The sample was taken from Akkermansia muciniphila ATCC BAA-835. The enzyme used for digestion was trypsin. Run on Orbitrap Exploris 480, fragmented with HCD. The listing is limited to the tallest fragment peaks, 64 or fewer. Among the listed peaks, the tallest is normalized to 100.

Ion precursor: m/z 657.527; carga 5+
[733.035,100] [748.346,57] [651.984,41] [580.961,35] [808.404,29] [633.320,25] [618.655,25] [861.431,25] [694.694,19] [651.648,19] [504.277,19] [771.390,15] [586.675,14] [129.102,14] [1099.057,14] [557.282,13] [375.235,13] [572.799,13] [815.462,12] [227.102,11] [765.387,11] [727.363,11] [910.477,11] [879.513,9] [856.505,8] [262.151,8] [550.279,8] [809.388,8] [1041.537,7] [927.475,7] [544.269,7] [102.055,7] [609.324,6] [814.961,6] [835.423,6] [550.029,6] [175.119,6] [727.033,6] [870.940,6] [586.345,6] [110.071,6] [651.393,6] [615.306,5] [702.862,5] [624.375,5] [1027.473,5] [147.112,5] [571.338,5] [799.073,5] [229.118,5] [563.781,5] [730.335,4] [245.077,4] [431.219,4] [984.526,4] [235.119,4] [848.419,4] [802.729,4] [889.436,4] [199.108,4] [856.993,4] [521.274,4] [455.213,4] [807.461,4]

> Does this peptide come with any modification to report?
None to report.

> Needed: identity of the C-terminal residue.
That is arginine (R).

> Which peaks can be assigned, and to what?
175.119: y1; 262.151: y2; 375.235: y3; 504.277: y4; 633.320: y5; 748.346: y6; 861.431: y7; 431.219: y7(2+); 544.269: y9(2+); 702.862: b13(2+); 771.390: b14(2+); 835.423: b15(2+); 557.282: b15(3+); 870.940: b16(2+); 580.961: b16(3+); 927.475: b17(2+); 618.655: b17(3+); 1041.537: b19(2+); 694.694: b19(3+); 1099.057: b20(2+); 733.035: b20(3+); 765.387: b21(3+); 808.404: b22(3+); 615.306: y5-H2O; 730.335: y6-H2O; 102.055: a1; 199.108: internal PE-CO; 227.102: internal PE; 229.118: internal LD; 245.077: internal DE; 455.213: internal DPEL; 110.071: immonium H

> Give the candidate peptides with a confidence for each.
ERVPSGMHARPSVHQALLDDPELDEEISR (confidence 0.99)

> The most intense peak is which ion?
m/z 733.035 corresponds to b20(3+), i.e. the first 20 residues (ERVPSGMHARPSVHQALLDD), charge 3+.

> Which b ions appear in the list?
b13, b14, b15, b16, b17, b19, b20, b21 and b22.

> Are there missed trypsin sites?
Yes, 1; the enzyme did not cut after R2.